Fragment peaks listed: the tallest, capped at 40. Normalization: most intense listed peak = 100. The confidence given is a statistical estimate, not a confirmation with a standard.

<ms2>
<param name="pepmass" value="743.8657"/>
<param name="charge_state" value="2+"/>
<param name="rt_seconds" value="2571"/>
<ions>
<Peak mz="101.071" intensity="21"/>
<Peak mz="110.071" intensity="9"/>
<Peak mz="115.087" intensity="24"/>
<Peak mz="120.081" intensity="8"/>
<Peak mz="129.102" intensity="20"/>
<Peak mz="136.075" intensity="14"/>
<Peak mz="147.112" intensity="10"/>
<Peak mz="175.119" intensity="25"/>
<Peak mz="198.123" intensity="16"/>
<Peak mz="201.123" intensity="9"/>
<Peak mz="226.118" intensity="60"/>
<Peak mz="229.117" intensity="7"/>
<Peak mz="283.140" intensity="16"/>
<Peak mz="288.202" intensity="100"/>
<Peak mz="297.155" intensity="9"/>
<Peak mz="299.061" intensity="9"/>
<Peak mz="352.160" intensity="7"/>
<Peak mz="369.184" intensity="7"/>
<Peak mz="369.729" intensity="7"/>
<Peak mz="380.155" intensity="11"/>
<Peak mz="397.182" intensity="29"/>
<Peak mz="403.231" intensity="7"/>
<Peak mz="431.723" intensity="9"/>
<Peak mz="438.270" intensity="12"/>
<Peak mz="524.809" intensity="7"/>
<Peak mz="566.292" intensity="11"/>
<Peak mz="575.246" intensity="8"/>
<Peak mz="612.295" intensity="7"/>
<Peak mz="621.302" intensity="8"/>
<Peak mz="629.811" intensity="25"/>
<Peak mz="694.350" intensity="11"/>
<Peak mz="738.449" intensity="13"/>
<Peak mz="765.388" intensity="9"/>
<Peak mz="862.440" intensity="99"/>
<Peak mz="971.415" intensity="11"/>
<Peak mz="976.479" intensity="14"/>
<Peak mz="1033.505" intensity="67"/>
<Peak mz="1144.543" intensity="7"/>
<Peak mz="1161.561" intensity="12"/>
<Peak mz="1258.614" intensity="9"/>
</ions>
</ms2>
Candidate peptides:
  IDPQGNPAQYDIR | secure
Formula: C64H99N19O22
Calculated monoisotopic mass: 1485.7212 Da
Mass error: -2.9 ppm
Backbone bonds with an ion: 11 of 12
Protein's organism: Drosophila melanogaster
Neutral mass: 1485.717 Da
Residues whose order the peaks leave open: I1-D2
Peak identities: immonium Q 101.071; immonium Y 136.075; y1 175.119; int. PQ-CO 198.123; a2 201.123; int. PQ 226.118; b2 229.117; int. PQG 283.140; y2 288.202; int. PAQ 297.155; int. PQGN 397.182; y3 403.231; y7(2+) 431.723; y4 566.292; int. PAQYD 575.246; y11-NH3(2+) 621.302; y11(2+) 629.811; y5 694.350; y6 765.388; y7 862.440; y8 976.479; y9 1033.505; y10-NH3 1144.543; y10 1161.561; y11 1258.614

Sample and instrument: Sample origin: Drosophila melanogaster. The protein sample was treated with trypsin for digestion. Data were collected with HCD fragmentation on Q Exactive.